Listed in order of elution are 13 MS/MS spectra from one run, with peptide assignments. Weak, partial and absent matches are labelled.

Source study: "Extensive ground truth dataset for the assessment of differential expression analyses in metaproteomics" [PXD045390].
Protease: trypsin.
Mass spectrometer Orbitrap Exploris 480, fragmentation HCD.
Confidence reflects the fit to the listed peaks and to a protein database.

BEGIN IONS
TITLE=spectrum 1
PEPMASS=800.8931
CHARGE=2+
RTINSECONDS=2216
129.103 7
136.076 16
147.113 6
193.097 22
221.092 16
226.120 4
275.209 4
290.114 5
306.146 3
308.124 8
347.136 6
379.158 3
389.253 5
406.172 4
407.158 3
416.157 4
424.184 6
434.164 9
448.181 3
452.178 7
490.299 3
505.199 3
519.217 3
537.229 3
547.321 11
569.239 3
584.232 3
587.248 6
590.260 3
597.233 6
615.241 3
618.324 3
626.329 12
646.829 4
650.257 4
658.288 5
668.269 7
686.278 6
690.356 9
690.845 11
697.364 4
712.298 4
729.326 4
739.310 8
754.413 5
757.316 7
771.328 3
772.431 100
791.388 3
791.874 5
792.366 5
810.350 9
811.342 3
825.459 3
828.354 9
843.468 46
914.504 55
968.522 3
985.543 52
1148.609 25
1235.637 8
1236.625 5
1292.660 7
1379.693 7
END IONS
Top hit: GYSGSYAAAPQGTNKK picked at isotope +1
Match confidence: 99%
Explained peaks: y1-H2O (129.103), imm. Y (136.076), y1 (147.113), a2 (193.097), b2 (221.092), internal PQ (226.120), y2 (275.209), b3-H2O (290.114), internal YAA (306.146), b3 (308.124), b4-H2O (347.136), y3 (389.253), a5 (424.184), b5-H2O (434.164), b5 (452.178), y4 (490.299), y5 (547.321), a6 (587.248), b6-H2O (597.233), b6 (615.241), y12 2+ (618.324), internal PQGTNK (626.329), y13 2+ (646.829), a7 (658.288), b7-H2O (668.269), b7 (686.278), y14 2+ (690.356), a8 (729.326), b8-H2O (739.310), b8 (757.316), y7 (772.431), prec-H2O 2+ (791.388), prec-NH3 2+ (791.874), b9-H2O (810.350), y8-H2O (825.459), b9 (828.354), y8 (843.468), y9 (914.504), y10-NH3 (968.522), y10 (985.543), y11 (1148.609), y12 (1235.637), y13 (1292.660), y14 (1379.693)

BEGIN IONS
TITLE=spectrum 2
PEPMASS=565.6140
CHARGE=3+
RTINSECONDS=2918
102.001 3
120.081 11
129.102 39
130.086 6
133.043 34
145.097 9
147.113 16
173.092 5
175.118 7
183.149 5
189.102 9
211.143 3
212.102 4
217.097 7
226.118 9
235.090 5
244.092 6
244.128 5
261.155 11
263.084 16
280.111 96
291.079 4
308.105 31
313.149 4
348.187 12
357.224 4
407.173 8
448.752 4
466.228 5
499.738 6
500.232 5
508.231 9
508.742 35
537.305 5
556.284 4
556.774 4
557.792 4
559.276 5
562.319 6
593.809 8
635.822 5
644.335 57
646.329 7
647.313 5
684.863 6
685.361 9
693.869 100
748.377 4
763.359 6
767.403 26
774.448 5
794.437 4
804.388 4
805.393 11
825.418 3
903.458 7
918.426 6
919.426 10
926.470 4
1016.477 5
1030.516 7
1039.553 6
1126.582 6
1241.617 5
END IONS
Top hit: C(cam)FVTRPQGGETLSNK picked at isotope +1
Match confidence: 99%
Explained peaks: imm. F (120.081), y1-H2O (129.102), y1-NH3 (130.086), a1 (133.043), y1 (147.113), internal PQ (226.118), internal GGE (244.092), y2-NH3 (244.128), y2 (261.155), a2 (280.111), b2 (308.105), y3 (348.187), internal VTR (357.224), b3 (407.173), prec-H2O 3+ (559.276), y5 (562.319), y11 2+ (593.809), y12-NH3 2+ (635.822), y12 2+ (644.335), y13-H2O 2+ (684.863), y13-NH3 2+ (685.361), y13 2+ (693.869), y7 (748.377), y14 2+ (767.403), y10 (1030.516)

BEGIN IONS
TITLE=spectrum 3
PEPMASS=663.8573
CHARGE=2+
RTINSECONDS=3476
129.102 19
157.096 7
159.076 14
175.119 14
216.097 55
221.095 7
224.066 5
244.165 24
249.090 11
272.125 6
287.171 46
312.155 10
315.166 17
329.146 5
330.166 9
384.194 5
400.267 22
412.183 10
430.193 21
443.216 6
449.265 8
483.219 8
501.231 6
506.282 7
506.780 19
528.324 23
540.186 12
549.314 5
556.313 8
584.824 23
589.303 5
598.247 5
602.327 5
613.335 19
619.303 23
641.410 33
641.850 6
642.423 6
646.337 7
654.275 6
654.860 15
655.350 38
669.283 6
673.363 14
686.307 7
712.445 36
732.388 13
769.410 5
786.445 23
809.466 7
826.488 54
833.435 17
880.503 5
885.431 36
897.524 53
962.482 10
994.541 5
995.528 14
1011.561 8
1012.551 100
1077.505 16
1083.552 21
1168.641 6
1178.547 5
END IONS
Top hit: TGGVDANALQRPK
Match confidence: 99%
Explained peaks: y1-H2O (129.102), internal GV (157.096), b2 (159.076), b3 (216.097), y2 (244.165), internal GVD (272.125), a4 (287.171), b4 (315.166), internal GGVD (329.146), y3 (400.267), b5-H2O (412.183), b5 (430.193), y8 2+ (449.265), b6-H2O (483.219), b6 (501.231), y9 2+ (506.780), y4 (528.324), y10 2+ (556.313), y11 2+ (584.824), b7-NH3 (598.247), y12 2+ (613.335), y5 (641.410), prec-NH3 2+ (655.350), b8-NH3 (669.283), b8 (686.307), y6 (712.445), y7-NH3 (809.466), y7 (826.488), y8-NH3 (880.503), y8 (897.524), y9-H2O (994.541), y9-NH3 (995.528), y9 (1012.551), b11 (1083.552), y11 (1168.641)

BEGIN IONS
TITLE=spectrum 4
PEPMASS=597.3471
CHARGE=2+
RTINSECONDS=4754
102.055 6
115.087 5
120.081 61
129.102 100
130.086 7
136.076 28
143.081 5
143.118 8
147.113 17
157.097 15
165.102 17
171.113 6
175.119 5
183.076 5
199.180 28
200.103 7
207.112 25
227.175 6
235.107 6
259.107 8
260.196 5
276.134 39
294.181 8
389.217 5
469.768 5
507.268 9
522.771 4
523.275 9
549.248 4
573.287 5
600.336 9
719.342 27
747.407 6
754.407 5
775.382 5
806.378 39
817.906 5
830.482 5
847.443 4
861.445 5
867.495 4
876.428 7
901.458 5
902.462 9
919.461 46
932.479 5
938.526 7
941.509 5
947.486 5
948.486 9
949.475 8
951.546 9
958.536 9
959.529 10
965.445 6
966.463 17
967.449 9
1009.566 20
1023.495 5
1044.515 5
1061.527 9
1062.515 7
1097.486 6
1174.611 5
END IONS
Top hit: AAVSYQIVLTK picked at isotope +1
Match confidence: 35%
Could also be: LAAALHAQRSR [35%]
Different peptides fit this precursor.
Explained peaks under the best match: a2 (115.087), y1-H2O (129.102), y1-NH3 (130.086), imm. Y (136.076), b2 (143.081), y1 (147.113), y8 (951.546)

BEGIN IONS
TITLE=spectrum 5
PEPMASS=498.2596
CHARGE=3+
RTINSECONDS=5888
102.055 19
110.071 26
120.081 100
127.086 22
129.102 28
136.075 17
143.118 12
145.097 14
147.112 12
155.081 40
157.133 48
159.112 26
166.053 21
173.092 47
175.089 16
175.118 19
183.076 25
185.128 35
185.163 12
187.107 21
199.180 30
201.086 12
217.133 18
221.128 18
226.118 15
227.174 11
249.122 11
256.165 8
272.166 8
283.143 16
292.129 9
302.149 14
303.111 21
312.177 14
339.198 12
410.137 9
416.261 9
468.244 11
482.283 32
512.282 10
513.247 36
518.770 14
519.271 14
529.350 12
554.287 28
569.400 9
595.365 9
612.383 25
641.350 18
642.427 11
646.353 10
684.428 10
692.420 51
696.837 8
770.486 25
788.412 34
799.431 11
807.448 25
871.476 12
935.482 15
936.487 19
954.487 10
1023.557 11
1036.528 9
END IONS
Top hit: EAALATFFKPIHM(ox) picked at isotope +1
Match confidence: 99%
Explained peaks: a1 (102.055), imm. H (110.071), imm. F (120.081), y1 (166.053), a2 (173.092), b2-H2O (183.076), b2 (201.086), internal AAL (256.165), y2 (303.111), y7 2+ (468.244), y4 (513.247), y8 2+ (518.770), y8 2+ isotope (519.271), y9 2+ (554.287), y5 (641.350), y11 2+ (646.353), y6 (788.412), y7 (935.482), y7 isotope (936.487), y8 (1036.528)

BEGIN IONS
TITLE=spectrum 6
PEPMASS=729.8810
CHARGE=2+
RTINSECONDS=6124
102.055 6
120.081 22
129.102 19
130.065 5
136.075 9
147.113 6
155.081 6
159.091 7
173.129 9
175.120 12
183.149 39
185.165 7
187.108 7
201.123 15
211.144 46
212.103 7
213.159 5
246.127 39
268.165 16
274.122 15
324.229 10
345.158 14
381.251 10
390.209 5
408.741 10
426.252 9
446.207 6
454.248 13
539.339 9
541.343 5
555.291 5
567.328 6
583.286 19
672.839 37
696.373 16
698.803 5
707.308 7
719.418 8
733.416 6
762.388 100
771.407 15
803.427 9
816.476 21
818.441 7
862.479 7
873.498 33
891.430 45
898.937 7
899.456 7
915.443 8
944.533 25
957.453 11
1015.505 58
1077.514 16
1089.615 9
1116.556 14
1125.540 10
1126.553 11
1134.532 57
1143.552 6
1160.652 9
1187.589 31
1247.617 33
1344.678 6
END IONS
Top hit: IPLGWEPAGFAGSR picked at isotope +1
Match confidence: 99%
Explained peaks: imm. E (102.055), imm. F (120.081), imm. W (159.091), y1 (175.120), a2 (183.149), b2 (211.144), internal PLG (268.165), b3 (324.229), b4 (381.251), y4 (390.209), internal PLGW (454.248), b5 (567.328), internal PLGWE (583.286), y13 2+ (672.839), b6 (696.373), y8 (762.388), y9 (891.430), y10 (1077.514), y11 (1134.532), y12 (1247.617), y13 (1344.678)

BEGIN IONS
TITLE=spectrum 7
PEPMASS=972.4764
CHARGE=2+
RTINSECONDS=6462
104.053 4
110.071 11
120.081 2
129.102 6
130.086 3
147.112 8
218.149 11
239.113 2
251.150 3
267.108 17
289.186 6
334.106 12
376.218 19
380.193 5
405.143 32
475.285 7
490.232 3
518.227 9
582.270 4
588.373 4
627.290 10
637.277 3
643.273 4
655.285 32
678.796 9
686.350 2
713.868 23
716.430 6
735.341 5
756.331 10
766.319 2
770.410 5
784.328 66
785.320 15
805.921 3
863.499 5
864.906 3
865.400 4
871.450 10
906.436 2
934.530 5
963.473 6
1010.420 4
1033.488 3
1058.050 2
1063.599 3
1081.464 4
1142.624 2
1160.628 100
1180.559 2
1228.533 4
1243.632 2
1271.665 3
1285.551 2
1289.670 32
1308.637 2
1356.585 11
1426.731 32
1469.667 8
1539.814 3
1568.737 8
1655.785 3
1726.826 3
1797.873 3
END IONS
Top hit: SDMAIHEPEAFGALVSAAK
Match confidence: 99%
Explained peaks: imm. M (104.053), imm. H (110.071), imm. F (120.081), y1-H2O (129.102), y1-NH3 (130.086), y1 (147.112), y2 (218.149), internal HE-CO (239.113), internal IH (251.150), internal HE (267.108), y3 (289.186), b3 (334.106), y4 (376.218), internal IHE (380.193), b4 (405.143), y5 (475.285), a5 (490.232), b5 (518.227), y6 (588.373), a6 (627.290), b6-H2O (637.277), b12 2+ (643.273), b6 (655.285), b13 2+ (678.796), y14 2+ (713.868), y8 (716.430), b14 2+ (735.341), a7 (756.331), b7-H2O (766.319), y15 2+ (770.410), b7 (784.328), y16 2+ (805.921), y9 (863.499), y17 2+ (871.450), y10 (934.530), prec-H2O 2+ (963.473), b9 (1010.420), b10 (1081.464), y12-H2O (1142.624), y12 (1160.628), b11 (1228.533), y13-H2O (1271.665), b12 (1285.551), y13 (1289.670), b13 (1356.585), y14 (1426.731), b14 (1469.667), y15 (1539.814), b15 (1568.737)

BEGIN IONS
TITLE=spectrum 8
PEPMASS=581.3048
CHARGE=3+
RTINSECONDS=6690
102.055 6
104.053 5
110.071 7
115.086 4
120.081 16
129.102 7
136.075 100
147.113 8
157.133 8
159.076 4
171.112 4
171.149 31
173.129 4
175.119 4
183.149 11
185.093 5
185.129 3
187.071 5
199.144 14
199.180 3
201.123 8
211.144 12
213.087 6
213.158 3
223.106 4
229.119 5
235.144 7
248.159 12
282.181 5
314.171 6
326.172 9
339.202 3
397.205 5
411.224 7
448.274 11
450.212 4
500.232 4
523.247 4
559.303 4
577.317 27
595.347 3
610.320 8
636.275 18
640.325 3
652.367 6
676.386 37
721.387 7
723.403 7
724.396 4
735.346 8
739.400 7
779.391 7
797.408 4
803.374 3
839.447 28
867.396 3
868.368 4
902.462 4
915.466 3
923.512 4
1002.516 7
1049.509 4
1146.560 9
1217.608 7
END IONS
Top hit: VVDPLAGSYYVESLTK picked at isotope +1
Match confidence: 99%
Explained peaks: imm. E (102.055), y1-H2O (129.102), imm. Y (136.075), y1 (147.113), internal LA-CO (157.133), a2 (171.149), internal SL-CO (173.129), internal PL-CO (183.149), internal DP-CO (185.093), internal LA (185.129), b2 (199.144), internal SL (201.123), internal PL (211.144), internal DP (213.087), internal VE (229.119), y2 (248.159), internal PLA (282.181), b3 (314.171), internal DPL (326.172), internal PLAG (339.202), internal DPLA (397.205), b4 (411.224), y4 (448.274), y5-H2O (559.303), y5 (577.317), b6 (595.347), b7 (652.367), y6 (676.386), b8-H2O (721.387), b8 (739.400), y7 (839.447), b9 (902.462), y8 (1002.516), y10 (1146.560), y11 (1217.608)

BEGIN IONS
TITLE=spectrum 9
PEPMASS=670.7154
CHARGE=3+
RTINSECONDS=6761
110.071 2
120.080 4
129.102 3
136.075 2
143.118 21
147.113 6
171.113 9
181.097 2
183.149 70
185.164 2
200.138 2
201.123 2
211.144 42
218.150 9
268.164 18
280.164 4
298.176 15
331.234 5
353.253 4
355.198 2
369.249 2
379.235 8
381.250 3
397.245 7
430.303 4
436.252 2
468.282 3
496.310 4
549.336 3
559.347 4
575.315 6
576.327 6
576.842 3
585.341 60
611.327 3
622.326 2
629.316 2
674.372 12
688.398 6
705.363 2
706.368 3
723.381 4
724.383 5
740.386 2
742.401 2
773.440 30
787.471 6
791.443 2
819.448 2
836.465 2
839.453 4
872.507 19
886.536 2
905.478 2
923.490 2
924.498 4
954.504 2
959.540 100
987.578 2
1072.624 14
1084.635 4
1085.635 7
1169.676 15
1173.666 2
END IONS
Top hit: HGITVNTISPTVVLTELGR picked at isotope +3
Match confidence: 90%
Explained peaks: imm. H (110.071), y5 (575.315), b6 (622.326), y6 (688.398), b7-H2O (705.363), b7-H2O isotope (706.368), b7 (723.381), b7 isotope (724.383), y7 (787.471), y15-NH3 2+ (791.443), b8-NH3 (819.448), b8 (836.465), y8 (886.536), b9-H2O (905.478), b9 (923.490), b9 isotope (924.498), y9 (987.578), y10 (1084.635), y10 isotope (1085.635)

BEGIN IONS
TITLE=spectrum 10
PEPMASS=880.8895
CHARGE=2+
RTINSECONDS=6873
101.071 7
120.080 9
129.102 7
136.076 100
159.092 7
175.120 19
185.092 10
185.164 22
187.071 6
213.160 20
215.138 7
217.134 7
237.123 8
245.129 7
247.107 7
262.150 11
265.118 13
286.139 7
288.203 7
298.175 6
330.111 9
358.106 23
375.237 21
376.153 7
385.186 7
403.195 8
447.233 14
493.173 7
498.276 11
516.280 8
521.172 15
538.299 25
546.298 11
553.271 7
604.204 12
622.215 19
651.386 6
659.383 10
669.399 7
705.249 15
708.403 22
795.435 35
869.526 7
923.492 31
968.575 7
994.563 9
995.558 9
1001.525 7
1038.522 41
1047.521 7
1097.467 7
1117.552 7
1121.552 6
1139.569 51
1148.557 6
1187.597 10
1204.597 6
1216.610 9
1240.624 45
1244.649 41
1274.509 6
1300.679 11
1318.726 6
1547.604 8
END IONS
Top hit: C(pyrocam)DVYTTDQSGLYSLR
Match confidence: 70%
Explained peaks: imm. Q (101.071), imm. Y (136.076), y1 (175.120), internal YT-CO (237.123), internal YT-H2O (247.107), internal YT (265.118), y2 (288.203), a3 (330.111), b3 (358.106), y3 (375.237), a4 (493.173), b4 (521.172), y4 (538.299), b5-H2O (604.204), b5 (622.215), y5 (651.386), b6-H2O (705.249), y6 (708.403), y7 (795.435), y8 (923.492), y9 (1038.522), y10-H2O (1121.552), y10 (1139.569), y11 (1240.624)

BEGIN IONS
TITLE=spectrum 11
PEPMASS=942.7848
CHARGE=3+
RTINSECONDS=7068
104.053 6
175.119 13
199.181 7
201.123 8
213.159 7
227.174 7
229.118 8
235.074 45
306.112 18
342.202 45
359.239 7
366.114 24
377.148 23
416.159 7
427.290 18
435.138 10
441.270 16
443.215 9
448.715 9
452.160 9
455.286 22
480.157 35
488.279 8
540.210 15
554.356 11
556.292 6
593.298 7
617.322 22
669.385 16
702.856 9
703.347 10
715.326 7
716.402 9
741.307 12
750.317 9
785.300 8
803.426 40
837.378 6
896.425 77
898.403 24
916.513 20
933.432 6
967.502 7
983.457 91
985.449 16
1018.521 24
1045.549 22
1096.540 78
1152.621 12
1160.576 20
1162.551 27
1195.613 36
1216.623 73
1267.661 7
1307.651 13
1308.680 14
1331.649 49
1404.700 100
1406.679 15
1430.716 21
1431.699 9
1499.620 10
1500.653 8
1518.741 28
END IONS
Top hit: SM(ox)AAYSSALSSQDTTLVLSPNSEFFR picked at isotope +1
Match confidence: 98%
Explained peaks: imm. M (104.053), y1 (175.119), b2 (235.074), b3 (306.112), b4 (377.148), internal TLVL (427.290), y7 2+ (448.715), b5 (540.210), y7 (896.425), b9 (898.403), y8 (983.457), y9 (1096.540), y10 (1195.613), y11 (1308.680), b15-H2O (1499.620)

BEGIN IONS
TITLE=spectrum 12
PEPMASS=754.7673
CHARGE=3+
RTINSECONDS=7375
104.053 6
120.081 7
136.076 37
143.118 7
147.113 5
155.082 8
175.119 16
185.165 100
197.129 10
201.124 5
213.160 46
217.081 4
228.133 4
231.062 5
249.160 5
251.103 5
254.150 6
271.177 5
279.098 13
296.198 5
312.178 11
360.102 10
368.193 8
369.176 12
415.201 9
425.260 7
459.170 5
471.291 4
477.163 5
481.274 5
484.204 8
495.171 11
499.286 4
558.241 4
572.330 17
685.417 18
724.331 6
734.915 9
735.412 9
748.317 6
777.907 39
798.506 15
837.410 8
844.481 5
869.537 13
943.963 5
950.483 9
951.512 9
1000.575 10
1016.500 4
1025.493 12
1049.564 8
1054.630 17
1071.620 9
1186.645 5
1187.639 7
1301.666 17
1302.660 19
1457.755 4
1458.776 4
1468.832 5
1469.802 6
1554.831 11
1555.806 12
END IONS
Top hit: GAGISIPVVPGIM(ox)PIQNLTQLK
Match confidence: 60%
Explained peaks: imm. M (104.053), y1 (147.113), b5-H2O (368.193), y4-H2O (471.291), b6-H2O (481.274), b6 (499.286), y13 2+ (734.915), y13 2+ isotope (735.412), y7 (844.481), y9 (1054.630), y13 (1468.832)

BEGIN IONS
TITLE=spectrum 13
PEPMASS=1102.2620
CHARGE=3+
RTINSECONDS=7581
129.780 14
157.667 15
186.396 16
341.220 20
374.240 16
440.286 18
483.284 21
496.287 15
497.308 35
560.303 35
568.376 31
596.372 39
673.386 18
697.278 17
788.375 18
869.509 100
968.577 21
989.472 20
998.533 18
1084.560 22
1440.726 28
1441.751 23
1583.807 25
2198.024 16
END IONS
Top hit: IVAGVGVPQLAAIM(ox)SAVQAANDQDVPVIADGGIK picked at isotope +1
Match confidence: 85%
Explained peaks: b4 (341.220), y4 (374.240), b5 (440.286), b6 (497.308), y6 (560.303), b7 (596.372), y7 (673.386), y9 (869.509), y10 (968.577), y14 (1440.726)